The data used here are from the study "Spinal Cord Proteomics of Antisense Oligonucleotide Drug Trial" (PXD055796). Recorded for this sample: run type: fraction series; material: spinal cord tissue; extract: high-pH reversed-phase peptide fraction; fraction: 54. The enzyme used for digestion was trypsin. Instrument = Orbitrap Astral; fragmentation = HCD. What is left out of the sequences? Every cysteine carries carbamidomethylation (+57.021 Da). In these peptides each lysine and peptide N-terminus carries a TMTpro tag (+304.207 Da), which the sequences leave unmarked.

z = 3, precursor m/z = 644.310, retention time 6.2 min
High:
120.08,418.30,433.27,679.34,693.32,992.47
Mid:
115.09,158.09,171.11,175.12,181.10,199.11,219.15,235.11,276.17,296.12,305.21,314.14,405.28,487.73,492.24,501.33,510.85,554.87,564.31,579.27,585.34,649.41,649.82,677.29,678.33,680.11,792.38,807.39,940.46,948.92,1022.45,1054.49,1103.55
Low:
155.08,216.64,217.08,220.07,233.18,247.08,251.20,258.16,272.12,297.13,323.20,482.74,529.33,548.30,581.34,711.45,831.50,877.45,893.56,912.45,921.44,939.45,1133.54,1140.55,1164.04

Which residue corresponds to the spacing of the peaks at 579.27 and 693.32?
The observed gap, 114.05, agrees with the residue mass of asparagine (N), 114.04.

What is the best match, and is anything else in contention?
QMDPTDFVNSSETR (0.99)

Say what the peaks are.
679.34 b3
120.08 imm F
693.32 y6
992.47 b6
433.27 b1
314.14 internal DPT
792.38 y7
276.17 y2
1054.49 y9
175.12 y1
564.31 b2
492.24 y4
305.21 whole tag
296.12 internal DPT-H2O
171.11 internal PT-CO
579.27 y5
405.28 a1
158.09 y1-NH3
181.10 internal PT-H2O
199.11 internal PT
258.16 y2-H2O
921.44 y8-H2O
939.45 y8
877.45 b5
217.08 internal TD
247.08 internal MD